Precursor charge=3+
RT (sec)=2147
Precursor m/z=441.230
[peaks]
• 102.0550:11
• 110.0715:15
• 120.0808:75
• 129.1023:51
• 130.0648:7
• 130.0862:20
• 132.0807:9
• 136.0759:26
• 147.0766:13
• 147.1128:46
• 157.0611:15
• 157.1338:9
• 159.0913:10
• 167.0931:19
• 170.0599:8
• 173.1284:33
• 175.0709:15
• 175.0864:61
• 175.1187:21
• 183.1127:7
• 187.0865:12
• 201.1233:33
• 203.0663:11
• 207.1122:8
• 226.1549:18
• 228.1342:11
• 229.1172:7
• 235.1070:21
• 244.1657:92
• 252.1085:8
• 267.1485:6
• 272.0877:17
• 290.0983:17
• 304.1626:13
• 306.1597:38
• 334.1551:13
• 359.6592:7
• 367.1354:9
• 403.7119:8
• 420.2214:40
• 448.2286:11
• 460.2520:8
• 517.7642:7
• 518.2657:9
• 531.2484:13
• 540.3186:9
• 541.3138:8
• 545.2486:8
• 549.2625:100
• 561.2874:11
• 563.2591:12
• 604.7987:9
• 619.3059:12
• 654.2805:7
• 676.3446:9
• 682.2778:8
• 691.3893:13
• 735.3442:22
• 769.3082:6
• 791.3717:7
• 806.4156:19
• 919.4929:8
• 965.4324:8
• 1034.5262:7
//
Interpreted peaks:
* 147.11 = y1 +K
* 244.17 = y2 +P
* 691.39 = y6
* 806.42 = y7 +D
* 403.71 = y7++
* 919.49 = y8 +L
* 460.25 = y8++
* 1034.53 = y9 +D
* 517.76 = y9++
* 561.29 = y10++ +S
* 604.80 = y11++ +S
* 201.12 = b2 +IS
* 129.10 = y1-H2O
* 130.09 = y1-NH3
* 226.15 = y2-H2O
* 183.11 = b2-H2O
* 173.13 = a2
* 272.09 = SSD-H2O internal
* 290.10 = SSD internal
* 367.14 = DGH(+57.02) internal
* 448.23 = GH(+57.02)PV internal
* 110.07 = immonium H
* 518.27 = y9++ isotope
Candidate: ISSDLDGH(+57.02)PVPK [70%]

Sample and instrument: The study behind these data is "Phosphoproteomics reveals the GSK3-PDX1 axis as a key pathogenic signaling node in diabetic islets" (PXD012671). Organisms in this study: Homo sapiens and Mus musculus. Experimental condition: material: pancreatic islets. Digest: trypsin. Spectra were recorded on Q Exactive using HCD fragmentation.